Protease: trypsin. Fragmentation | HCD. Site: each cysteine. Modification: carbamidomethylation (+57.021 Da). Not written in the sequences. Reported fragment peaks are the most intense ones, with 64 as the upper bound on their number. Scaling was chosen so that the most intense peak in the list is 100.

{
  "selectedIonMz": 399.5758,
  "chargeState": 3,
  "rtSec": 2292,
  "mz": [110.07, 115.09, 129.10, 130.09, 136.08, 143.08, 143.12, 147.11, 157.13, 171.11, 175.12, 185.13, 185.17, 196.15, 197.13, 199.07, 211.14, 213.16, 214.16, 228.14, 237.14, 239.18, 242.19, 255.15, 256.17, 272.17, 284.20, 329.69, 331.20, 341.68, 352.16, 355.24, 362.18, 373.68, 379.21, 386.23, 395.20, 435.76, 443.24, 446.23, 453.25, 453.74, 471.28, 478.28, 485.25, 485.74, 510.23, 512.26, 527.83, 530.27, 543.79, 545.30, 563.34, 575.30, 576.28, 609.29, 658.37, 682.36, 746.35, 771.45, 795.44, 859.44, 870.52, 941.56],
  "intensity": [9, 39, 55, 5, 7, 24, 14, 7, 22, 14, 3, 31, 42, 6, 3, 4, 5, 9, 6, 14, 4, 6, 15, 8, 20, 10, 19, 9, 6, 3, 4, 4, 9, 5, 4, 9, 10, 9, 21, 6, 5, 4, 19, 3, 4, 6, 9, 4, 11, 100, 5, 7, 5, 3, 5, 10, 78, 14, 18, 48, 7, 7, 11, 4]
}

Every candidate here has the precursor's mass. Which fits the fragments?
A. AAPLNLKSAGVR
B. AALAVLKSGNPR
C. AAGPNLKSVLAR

AALAVLKSGNPR, option B.

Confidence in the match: 0.99
Peak annotations: y5 (530.27) | y6 (658.37) | y7 (771.45) | a2 (115.09) | int(AL) (185.13) | b2 (143.08) | int(AL-CO) (157.13) | y4 (443.24) | b3 (256.17) | int(LAV) (284.20) | y9++ (471.28) | int(LK) (242.19) | int(AV-CO) (143.12) | int(AV) (171.11) | y10++ (527.83) | y8 (870.52) | y2 (272.17) | y8++ (435.76) | y6++ (329.69) | y7++ (386.23) | y2-NH3 (255.15) | y11++ (563.34) | y9 (941.56) | y5-H2O (512.26) | int(ALAV) (355.24) | y1 (175.12)
Likely co-fragmented peptide: LVQIHVDTM(ox)K (3+, m/z 400.55): y1 (147.11) | b2 (213.16) | y3 (395.20) | y4 (510.23) | y5 (609.29) | y6 (746.35) | y7 (859.44)